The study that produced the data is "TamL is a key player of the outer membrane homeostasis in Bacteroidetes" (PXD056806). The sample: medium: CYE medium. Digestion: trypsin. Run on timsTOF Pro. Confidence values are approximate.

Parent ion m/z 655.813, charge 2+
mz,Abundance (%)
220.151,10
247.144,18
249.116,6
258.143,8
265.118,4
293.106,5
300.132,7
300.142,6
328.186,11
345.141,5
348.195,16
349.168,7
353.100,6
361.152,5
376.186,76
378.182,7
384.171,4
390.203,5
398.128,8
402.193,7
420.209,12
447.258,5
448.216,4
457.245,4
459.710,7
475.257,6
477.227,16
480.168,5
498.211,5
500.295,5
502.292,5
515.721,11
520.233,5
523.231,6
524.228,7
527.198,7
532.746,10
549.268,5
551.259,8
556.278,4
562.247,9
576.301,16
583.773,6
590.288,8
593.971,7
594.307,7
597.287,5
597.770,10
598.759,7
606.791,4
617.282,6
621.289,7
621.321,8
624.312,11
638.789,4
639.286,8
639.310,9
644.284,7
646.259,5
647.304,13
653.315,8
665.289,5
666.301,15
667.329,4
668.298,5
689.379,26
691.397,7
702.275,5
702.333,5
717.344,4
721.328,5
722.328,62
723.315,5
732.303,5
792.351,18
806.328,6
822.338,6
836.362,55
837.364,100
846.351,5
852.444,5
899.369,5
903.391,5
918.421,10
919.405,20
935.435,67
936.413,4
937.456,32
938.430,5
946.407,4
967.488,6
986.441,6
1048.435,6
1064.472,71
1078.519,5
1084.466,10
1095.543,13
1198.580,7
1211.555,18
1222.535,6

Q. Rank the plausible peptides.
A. VFEVNGNMSSAR (high, 99%)

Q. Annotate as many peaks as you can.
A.
551.259  y5
722.328  y7
836.362  y8
935.435  y9
1064.472  y10
532.746  y10++
1211.555  y11
247.144  b2
376.186  b3
475.257  b4
918.421  y9-NH3
459.710  y9-NH3++
524.228  y10-NH3++
597.770  y11-NH3++
457.245  b4-H2O
1048.435  b10-NH3
348.195  a3
447.258  a4
647.304  precursor-NH3++

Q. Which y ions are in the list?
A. y5, y7, y8, y9, y10 and y11.